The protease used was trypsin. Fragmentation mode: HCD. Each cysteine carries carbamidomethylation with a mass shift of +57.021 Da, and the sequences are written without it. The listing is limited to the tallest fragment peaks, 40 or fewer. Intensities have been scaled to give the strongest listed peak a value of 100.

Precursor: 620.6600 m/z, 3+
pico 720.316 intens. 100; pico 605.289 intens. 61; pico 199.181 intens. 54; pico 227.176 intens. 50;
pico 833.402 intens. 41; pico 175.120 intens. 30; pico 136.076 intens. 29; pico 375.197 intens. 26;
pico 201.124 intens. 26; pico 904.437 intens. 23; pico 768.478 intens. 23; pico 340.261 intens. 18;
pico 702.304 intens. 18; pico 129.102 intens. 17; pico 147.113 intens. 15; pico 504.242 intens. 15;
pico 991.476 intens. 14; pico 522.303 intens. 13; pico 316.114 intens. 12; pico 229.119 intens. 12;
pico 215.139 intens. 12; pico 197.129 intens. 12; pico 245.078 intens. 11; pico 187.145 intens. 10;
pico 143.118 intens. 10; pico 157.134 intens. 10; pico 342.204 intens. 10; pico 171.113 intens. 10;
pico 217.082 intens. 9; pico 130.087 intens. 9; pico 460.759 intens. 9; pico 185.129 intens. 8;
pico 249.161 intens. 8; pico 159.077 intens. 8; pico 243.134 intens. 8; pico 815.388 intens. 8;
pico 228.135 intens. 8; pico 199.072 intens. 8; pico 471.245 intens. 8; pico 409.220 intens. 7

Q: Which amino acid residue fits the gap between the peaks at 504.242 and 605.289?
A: Gap 101.047: threonine (T), residue mass 101.048.

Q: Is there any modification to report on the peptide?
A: No, nothing to report.

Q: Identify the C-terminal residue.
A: Arginine [R].

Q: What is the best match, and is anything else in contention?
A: ILLLDEATSALDTEAER, probability 99%

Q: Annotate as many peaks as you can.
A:
- int. AL-28, 157.134
- int. SA, 159.077
- y1, 175.120
- int. AL, 185.129
- int. DT-18, 199.072
- a2, 199.181
- int. LD-28, 201.124
- int. DT, 217.082
- b2, 227.176
- int. LD, 229.119
- int. DE, 245.078
- int. DEA, 316.114
- b3, 340.261
- int. LLD, 342.204
- y3, 375.197
- int. LLDE, 471.245
- y4, 504.242
- y5, 605.289
- y6-18, 702.304
- y6, 720.316
- y7-18, 815.388
- y7, 833.402
- y8, 904.437
- y9, 991.476

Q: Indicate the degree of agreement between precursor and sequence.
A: By calculation the m/z is 620.6581, which means an error of +3.1 ppm.

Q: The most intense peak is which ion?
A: m/z 720.316 is assigned as y6, that is, the last 6 residues (DTEAER), charge 1+.

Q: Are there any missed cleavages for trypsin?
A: No.

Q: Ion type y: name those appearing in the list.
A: y1, y3, y4, y5, y6, y7, y8 and y9.